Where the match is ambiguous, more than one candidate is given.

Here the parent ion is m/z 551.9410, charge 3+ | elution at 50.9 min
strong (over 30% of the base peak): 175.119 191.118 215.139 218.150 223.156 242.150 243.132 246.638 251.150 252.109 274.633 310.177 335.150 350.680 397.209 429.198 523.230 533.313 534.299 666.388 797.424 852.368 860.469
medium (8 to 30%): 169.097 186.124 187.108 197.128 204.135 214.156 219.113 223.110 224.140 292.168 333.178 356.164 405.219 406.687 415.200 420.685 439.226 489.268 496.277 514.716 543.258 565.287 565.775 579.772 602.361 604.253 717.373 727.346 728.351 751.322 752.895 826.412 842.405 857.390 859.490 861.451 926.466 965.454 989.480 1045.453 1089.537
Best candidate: HNQK[+57.0215]YEMGLVSYK [moderate]
Observed mass: 1652.801 Da
Peak assignments: b2 252.11 | b4-NH3^2 274.63 | y2-H2O 292.17 | y2 310.18 | b5-NH3^2 356.16 | y3 397.21 | b6-NH3^2 420.69 | b6^2 429.20 | y4 496.28 | b8-NH3^2 514.72 | b8^2 523.23 | b4 565.29 | b9^2 579.77 | y6 666.39 | b5 728.35 | y7 797.42 | b6 857.39 | y8 926.47 | b8 1045.45 | y9 1089.54

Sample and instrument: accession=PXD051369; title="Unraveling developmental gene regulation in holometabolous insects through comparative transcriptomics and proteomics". The sample material stems from Bombyx mori. Conditions of this sample: material: whole animal; time: egg, freshly laid (white); stage: egg. Cleaved with trypsin. Which instrument and fragmentation? Orbitrap Exploris 480 and HCD.